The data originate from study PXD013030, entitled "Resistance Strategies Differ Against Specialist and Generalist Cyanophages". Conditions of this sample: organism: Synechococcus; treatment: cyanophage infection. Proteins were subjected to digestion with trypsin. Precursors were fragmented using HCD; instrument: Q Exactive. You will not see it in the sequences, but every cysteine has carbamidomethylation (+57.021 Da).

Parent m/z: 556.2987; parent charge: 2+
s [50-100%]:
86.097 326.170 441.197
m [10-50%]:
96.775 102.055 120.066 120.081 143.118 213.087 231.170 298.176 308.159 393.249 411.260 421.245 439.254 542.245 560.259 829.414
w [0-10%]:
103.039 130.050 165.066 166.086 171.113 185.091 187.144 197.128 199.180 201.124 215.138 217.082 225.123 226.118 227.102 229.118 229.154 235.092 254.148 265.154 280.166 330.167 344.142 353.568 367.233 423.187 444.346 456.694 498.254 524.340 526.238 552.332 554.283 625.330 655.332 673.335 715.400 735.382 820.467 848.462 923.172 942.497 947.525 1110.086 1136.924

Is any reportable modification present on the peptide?
Yes, it has cyclisation to pyroglutamate on the N-terminus.

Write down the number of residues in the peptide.
10 residues in total.

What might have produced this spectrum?
[Gln->pyro-Glu]-QLTLIPDLDT
Est. probability: 99%

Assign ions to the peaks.
  86.097 imm(L/I)
  102.055 y1-H2O
  120.066 y1
  185.091 int PD-CO
  187.144 int LT-CO
  197.128 a2
  201.124 int DL-CO
  213.087 int PD
  215.138 int LT
  217.082 y2-H2O
  225.123 b2
  229.118 int DL
  235.092 y2
  298.176 a3
  308.159 b3-H2O
  326.170 b3
  330.167 y3-H2O
  344.142 int DLD
  411.260 a4
  421.245 b4-H2O
  439.254 b4
  441.197 int PDLD
  524.340 a5
  542.245 y5-H2O
  552.332 b5
  560.259 y5
  655.332 y6-H2O
  673.335 y6

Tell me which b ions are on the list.
b2, b3, b4 and b5.